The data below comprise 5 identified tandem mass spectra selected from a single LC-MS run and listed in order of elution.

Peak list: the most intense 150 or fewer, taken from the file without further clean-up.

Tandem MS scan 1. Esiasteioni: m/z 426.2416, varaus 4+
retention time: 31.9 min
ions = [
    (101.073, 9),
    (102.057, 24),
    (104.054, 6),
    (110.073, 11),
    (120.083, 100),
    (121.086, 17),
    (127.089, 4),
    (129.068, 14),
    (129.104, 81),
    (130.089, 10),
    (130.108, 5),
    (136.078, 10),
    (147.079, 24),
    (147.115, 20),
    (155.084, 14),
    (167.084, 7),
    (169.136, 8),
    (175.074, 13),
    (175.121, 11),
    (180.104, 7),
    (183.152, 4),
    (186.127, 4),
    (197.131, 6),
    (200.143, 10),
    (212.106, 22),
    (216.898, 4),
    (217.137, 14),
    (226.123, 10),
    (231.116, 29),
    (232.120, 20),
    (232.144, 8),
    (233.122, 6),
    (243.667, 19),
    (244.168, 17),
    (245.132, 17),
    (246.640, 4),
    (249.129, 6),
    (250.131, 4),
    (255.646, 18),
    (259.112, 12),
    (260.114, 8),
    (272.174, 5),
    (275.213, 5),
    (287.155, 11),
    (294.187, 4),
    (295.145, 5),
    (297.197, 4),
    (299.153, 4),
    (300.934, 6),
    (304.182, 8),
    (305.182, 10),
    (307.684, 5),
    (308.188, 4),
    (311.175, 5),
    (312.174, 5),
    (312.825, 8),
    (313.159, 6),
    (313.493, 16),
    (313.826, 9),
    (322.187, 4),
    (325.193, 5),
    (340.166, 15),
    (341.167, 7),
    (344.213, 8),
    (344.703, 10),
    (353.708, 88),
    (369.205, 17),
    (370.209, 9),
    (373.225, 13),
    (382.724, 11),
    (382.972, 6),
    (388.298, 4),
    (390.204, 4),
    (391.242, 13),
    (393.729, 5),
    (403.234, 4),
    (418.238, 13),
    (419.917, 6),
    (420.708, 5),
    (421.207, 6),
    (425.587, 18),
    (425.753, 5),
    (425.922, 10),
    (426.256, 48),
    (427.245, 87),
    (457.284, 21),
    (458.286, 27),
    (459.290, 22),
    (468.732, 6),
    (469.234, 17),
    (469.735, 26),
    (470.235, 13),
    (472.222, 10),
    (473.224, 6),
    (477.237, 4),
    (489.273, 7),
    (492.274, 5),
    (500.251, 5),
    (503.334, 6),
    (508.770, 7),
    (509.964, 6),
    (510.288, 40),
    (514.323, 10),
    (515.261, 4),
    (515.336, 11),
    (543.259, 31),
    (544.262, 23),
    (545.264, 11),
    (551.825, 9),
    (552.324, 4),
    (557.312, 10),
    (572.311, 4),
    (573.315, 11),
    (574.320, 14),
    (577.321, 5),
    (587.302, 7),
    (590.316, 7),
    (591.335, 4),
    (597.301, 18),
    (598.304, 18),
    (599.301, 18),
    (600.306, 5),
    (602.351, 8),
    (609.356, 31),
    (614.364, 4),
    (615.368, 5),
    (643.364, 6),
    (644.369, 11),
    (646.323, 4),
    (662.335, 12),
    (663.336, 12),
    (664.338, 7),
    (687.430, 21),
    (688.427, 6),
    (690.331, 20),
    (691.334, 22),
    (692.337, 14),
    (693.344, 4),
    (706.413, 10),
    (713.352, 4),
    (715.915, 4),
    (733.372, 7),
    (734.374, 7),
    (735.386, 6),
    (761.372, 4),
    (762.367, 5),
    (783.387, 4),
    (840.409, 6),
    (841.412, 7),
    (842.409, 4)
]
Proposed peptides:
1. SSPNLTSEAKPAKPFK	highly likely
Molecular formula: C76H124N20O24 | Calculated mass: 1700.9097 Da | Source protein: DnaD domain protein (BTBSAS_210005, A0A1D2KD25) | Measured neutral mass: 1700.937 Da | Residues whose order the peaks leave open: N4-L5, S7-K10, P11-K13
Annotated peaks:
y1	147.115
y2	294.187
y3	391.242
y6	687.430
y10^2+	551.825
y11^2+	602.351
y13^2+	715.915
y14^3+	509.964
y14^4+	382.724
b2	175.074
y1-H2O	129.104
y1-NH3	130.089
a2	147.079
imm(E)	102.057
imm(F)	120.083
imm(F) iso1	121.086
y1-H2O iso1	130.108
y14^4+ iso1	382.972
y10^2+ iso1	552.324
y6 iso1	688.427
Probably co-isolated: REGEAFAPGANPMHGR/4 at m/z 424.96, with y1 175.121, y2 232.144, y3 369.205, b4 472.222, y4 500.251, b5 543.259, y5 597.301, b6 690.331, b7 761.372

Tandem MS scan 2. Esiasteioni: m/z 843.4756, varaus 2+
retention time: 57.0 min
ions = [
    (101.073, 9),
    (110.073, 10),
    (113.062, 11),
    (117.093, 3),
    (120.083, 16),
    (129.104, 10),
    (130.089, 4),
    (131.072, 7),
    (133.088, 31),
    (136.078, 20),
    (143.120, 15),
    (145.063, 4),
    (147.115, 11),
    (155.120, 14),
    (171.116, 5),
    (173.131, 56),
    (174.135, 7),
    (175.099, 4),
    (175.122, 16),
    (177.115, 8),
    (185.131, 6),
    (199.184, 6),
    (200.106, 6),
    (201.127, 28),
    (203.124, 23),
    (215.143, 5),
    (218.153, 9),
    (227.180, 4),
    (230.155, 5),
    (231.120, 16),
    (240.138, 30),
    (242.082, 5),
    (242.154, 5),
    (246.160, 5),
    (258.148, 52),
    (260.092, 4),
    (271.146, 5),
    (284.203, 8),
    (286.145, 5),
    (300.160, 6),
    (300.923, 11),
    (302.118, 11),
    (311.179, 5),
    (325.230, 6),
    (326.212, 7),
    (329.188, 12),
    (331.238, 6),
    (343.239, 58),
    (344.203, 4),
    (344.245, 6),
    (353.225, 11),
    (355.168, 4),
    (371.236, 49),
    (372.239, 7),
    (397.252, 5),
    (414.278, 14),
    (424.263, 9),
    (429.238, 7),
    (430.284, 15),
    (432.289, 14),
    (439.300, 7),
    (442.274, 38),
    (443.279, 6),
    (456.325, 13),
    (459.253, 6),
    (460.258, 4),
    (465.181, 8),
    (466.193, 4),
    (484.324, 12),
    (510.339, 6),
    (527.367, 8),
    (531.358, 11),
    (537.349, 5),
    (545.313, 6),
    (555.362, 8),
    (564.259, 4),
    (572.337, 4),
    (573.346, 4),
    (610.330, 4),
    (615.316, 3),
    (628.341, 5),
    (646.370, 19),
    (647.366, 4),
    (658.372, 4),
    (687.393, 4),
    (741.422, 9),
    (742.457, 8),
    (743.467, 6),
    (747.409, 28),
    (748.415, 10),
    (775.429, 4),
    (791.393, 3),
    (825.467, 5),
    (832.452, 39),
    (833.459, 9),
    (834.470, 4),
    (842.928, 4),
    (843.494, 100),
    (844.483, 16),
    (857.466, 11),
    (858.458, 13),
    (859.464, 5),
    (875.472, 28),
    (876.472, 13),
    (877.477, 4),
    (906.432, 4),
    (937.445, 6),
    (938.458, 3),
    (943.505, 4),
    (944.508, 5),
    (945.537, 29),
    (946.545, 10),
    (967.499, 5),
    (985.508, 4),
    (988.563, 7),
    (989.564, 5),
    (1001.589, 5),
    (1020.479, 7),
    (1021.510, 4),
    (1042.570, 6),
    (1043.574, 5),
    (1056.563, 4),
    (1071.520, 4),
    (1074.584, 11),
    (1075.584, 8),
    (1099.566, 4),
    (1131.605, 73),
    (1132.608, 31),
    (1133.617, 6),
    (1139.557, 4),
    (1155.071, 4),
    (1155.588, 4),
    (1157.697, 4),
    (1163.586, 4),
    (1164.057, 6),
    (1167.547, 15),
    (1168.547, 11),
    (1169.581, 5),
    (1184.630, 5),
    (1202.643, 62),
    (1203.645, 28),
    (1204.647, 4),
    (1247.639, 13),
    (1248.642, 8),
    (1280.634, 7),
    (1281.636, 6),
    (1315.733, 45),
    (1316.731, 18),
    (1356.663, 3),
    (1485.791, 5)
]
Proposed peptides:
1. LSGILAGELGEDVTLAK	highly likely
Molecular formula: C74H128N18O26 | Calculated mass: 1684.9247 Da | Source protein: Ribonuclease Y (rny, A0A1D2LR56) | Measured neutral mass: 1684.937 Da | Residues whose order the peaks leave open: L1-S2, E11-D12
Annotated peaks:
y1	147.115
y2	218.153
y3	331.238
y4	432.289
y5	531.358
y7	775.429
y8	832.452
y9	945.537
y10	1074.584
y11	1131.605
y12	1202.643
y13	1315.733
y13^2+	658.372
b2	201.127
b3	258.148
b4	371.236
b5	484.324
b6	555.362
b8	741.422
y1-H2O	129.104
y1-NH3	130.089
y4-H2O	414.278
y10-H2O	1056.563
y12-H2O	1184.630
b3-H2O	240.138
b4-H2O	353.225
b6-H2O	537.349
a2	173.131
a3	230.155
a4	343.239
a5	456.325
GI-CO internal	143.120
SG internal	145.063
GI internal	171.116
LA internal	185.131
IL-CO internal	199.184
TL internal	215.143
IL internal	227.180
LAG internal	242.154
GIL internal	284.203
GEL internal	300.160
DVTL internal	429.238
a2 iso1	174.135
a4 iso1	344.245
b4 iso1	372.239
y8 iso1	833.459
y9 iso1	946.545
y10 iso1	1075.584
y11 iso1	1132.608
y11 iso2	1133.617
y12 iso1	1203.645
y12 iso2	1204.647
y13 iso1	1316.731

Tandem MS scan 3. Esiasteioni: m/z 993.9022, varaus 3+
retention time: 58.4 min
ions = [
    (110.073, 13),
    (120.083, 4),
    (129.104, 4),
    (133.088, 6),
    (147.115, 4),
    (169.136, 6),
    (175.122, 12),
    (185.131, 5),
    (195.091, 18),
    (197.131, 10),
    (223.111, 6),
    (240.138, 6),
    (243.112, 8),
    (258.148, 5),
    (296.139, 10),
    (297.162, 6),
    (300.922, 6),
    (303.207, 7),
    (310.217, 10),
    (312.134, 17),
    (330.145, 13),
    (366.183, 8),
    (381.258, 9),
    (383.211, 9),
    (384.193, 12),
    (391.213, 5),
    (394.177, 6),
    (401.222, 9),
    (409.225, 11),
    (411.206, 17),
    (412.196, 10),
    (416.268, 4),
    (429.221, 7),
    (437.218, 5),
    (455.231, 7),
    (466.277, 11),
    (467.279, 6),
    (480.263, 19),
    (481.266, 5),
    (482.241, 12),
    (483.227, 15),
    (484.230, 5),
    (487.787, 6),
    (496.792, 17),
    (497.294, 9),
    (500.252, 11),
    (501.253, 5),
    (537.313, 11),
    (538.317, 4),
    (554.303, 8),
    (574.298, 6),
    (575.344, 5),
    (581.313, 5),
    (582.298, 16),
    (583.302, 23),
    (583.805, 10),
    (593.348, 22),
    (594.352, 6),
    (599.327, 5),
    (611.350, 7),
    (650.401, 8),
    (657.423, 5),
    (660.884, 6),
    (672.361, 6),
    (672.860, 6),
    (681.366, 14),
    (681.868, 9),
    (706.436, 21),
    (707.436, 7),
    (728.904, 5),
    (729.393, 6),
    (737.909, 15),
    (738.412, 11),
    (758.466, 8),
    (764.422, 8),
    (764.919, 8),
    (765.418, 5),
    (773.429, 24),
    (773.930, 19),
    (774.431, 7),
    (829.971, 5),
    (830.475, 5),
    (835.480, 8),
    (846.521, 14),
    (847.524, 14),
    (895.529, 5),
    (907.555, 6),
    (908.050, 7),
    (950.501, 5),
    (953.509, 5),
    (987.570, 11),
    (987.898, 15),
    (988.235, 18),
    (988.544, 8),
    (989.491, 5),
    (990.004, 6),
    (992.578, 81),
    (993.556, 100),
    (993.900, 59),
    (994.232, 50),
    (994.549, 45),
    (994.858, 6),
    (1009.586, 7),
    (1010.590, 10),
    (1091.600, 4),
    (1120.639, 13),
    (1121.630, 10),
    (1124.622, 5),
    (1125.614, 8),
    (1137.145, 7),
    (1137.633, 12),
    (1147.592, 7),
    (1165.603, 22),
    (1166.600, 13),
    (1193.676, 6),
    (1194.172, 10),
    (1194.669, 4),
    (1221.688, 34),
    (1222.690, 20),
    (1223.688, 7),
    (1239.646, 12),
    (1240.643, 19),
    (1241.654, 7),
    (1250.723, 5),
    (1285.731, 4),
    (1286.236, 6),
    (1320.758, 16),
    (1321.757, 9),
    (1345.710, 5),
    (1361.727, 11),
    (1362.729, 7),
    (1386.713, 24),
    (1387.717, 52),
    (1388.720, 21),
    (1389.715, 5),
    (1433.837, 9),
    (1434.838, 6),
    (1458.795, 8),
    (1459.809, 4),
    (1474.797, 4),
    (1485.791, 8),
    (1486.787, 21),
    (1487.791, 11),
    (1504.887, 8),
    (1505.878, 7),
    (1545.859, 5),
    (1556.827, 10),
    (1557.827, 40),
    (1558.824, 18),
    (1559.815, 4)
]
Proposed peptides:
1. HGTIALIEDNTPVIALVTQPHTQLQIR isolated at M+1	highly likely
Molecular formula: C132H220N38O40 | Calculated mass: 2977.6349 Da | Measured neutral mass: 2978.685 Da (M+1 peak) | Residues whose order the peaks leave open: H1-G2, N10-T11, P12-V13, T22-L24, Q25-I26
Annotated peaks:
y1	175.122
y3	416.268
y6	758.466
y7	895.529
y8^2+	496.792
y9	1120.639
y10	1221.688
y10^2+	611.350
y11	1320.758
y11^2+	660.884
y12	1433.837
y13	1504.887
y16^2+	907.555
y21^2+	1193.676
y23^2+	1285.731
b2	195.091
b3	296.139
b4	409.225
b5	480.263
b6	593.348
b7	706.436
b8	835.480
b9	950.501
b11	1165.603
b11^2+	583.302
b13	1361.727
b13^2+	681.366
b14^2+	737.909
b15	1545.859
b15^2+	773.429
b16^2+	829.971
y8-H2O^2+	487.787
b4-H2O	391.213
b6-H2O	575.344
b11-H2O	1147.592
b11-H2O^2+	574.298
b13-H2O^2+	672.361
b13-NH3^2+	672.860
b14-H2O^2+	728.904
b14-NH3^2+	729.393
b15-H2O^2+	764.422
b15-NH3^2+	764.919
prec-H2O^3+	987.570
PV-CO internal	169.136
IA internal	185.131
PV internal	197.131
PVI internal	310.217
PVIA internal	381.258
imm(H)	110.073
b5 iso1	481.266
y8^2+ iso1	497.294
b11^2+ iso1	583.805
b6 iso1	594.352
b13^2+ iso1	681.868
b7 iso1	707.436
b14^2+ iso1	738.412
b15-NH3^2+ iso1	765.418
b15^2+ iso1	773.930
b15^2+ iso2	774.431
b16^2+ iso1	830.475
y16^2+ iso1	908.050
prec-H2O^3+ iso1	987.898
prec-H2O^3+ iso2	988.235
b11 iso1	1166.600
y21^2+ iso1	1194.172
y21^2+ iso2	1194.669
y10 iso1	1222.690
y10 iso2	1223.688
y23^2+ iso1	1286.236
y11 iso1	1321.757
b13 iso1	1362.729
y12 iso1	1434.838
y13 iso1	1505.878

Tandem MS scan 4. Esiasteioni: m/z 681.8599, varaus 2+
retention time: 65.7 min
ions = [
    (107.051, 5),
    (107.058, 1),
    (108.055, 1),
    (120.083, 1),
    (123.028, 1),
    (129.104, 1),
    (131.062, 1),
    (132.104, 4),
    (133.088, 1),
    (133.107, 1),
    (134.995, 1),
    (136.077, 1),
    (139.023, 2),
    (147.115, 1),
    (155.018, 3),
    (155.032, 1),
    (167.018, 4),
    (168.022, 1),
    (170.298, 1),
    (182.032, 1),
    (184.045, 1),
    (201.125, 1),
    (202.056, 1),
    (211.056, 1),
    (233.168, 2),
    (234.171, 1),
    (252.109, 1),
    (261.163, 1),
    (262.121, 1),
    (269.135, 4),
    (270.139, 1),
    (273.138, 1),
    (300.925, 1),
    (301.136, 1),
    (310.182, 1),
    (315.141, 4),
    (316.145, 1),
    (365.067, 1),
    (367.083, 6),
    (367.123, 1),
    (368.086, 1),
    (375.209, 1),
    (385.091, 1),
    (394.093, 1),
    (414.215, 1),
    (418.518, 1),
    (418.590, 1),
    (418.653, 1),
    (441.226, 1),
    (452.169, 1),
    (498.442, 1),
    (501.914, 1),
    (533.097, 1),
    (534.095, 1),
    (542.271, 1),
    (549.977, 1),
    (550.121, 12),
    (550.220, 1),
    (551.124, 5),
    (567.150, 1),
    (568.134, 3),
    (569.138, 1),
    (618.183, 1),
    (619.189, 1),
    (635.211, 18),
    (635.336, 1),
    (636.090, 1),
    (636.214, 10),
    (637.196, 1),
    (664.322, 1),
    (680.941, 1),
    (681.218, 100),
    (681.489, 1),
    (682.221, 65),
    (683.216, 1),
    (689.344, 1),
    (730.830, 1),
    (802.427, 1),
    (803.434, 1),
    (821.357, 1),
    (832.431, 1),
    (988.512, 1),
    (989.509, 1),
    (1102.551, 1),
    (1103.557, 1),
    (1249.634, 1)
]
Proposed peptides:
1. IFNWLFTMYK	highly likely
Molecular formula: C69H95N13O14S | Calculated mass: 1361.6842 Da | Source protein: Quinol oxidase subunit 1 (qoxB, A0A2X0QZM3) | Measured neutral mass: 1361.705 Da | Residues whose order the peaks leave open: none
Annotated peaks:
y1	147.115
y2	310.182
y3	441.226
y4	542.271
y5	689.344
y6	802.427
y7	988.512
y8	1102.551
y9	1249.634
b2	261.163
b3	375.209
y1-H2O	129.104
a2	233.168
imm(F)	120.083
imm(Y)	136.077
a2 iso1	234.171
y6 iso1	803.434
y7 iso1	989.509
y8 iso1	1103.557

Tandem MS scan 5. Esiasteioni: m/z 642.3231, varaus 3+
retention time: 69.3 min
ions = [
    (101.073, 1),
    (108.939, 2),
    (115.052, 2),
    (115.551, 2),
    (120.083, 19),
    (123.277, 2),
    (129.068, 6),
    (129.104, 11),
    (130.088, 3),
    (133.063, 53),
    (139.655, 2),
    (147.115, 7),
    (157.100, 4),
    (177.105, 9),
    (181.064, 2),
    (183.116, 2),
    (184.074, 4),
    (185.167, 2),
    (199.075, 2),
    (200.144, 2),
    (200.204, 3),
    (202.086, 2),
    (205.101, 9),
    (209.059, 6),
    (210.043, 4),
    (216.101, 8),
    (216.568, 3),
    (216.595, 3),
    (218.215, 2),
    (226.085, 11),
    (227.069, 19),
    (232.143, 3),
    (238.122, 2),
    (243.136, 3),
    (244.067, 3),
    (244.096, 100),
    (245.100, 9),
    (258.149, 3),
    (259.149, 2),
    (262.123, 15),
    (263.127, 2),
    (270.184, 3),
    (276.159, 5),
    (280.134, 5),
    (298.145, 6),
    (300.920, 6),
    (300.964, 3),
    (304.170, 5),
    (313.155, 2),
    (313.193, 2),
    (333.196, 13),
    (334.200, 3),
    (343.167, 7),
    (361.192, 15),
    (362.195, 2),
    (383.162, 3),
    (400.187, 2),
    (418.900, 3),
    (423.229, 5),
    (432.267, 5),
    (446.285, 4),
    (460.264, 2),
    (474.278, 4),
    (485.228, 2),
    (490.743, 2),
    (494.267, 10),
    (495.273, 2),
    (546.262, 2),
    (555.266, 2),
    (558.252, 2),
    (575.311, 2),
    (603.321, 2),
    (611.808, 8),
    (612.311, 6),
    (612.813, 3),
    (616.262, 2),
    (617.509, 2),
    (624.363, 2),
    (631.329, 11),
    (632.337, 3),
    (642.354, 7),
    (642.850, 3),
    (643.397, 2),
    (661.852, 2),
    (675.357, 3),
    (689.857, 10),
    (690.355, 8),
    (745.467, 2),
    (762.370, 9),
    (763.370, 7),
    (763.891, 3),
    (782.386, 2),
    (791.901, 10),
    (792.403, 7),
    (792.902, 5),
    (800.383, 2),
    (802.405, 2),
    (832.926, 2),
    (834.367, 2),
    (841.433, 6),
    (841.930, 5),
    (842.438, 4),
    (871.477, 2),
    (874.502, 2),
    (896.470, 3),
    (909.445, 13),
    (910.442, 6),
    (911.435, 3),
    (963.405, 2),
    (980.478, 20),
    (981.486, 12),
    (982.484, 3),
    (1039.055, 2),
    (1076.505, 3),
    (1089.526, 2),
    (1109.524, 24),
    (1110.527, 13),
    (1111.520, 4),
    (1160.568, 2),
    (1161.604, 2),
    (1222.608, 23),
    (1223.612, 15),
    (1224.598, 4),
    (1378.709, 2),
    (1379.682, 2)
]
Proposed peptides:
1. DQVGFGVLEAFMHAFEK	almost certain
Molecular formula: C89H129N21O25S | Calculated mass: 1923.9189 Da | Source protein: Cysteine--tRNA ligase (cysS, A0A1D2LV38) | Measured neutral mass: 1923.947 Da | Residues whose order the peaks leave open: D1-Q2, G6-V7
Annotated peaks:
y1	147.115
y2	276.159
y3	423.229
y4	494.267
y5	631.329
y6	762.370
y7	909.445
y8	980.478
y8^2+	490.743
y9	1109.524
y9^2+	555.266
y10	1222.608
y10^2+	611.808
y12	1378.709
y12^2+	689.857
y14^2+	791.901
y15^2+	841.433
b2	244.096
b3	343.167
b4	400.187
y1-H2O	129.104
y1-NH3	130.088
y2-H2O	258.149
y9-H2O^2+	546.262
y15-NH3^2+	832.926
b2-H2O	226.085
b2-NH3	227.069
b4-NH3	383.162
a2	216.101
VG internal	157.100
GF-CO internal	177.105
GF internal	205.101
LE internal	243.136
GFG internal	262.123
GVL internal	270.184
VGF internal	304.170
VGFG internal	361.192
imm(Q)	101.073
imm(F)	120.083
b2 iso1	245.100
GFG internal iso1	263.127
VGFG internal iso1	362.195
y4 iso1	495.273
y10^2+ iso1	612.311
y10^2+ iso2	612.813
y5 iso1	632.337
y12^2+ iso1	690.355
y6 iso1	763.370
y14^2+ iso1	792.403
y14^2+ iso2	792.902
y15^2+ iso1	841.930
y15^2+ iso2	842.438
y7 iso1	910.442
y8 iso1	981.486
y8 iso2	982.484
y9 iso1	1110.527
y10 iso1	1223.612

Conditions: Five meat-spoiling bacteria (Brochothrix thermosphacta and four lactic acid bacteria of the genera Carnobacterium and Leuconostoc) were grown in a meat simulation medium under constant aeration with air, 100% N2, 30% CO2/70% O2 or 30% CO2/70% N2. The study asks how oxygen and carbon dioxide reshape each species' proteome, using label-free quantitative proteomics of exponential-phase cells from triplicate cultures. The protein sample was treated with trypsin for digestion. MS2 spectra: HCD, acquired on Q Exactive HF-X.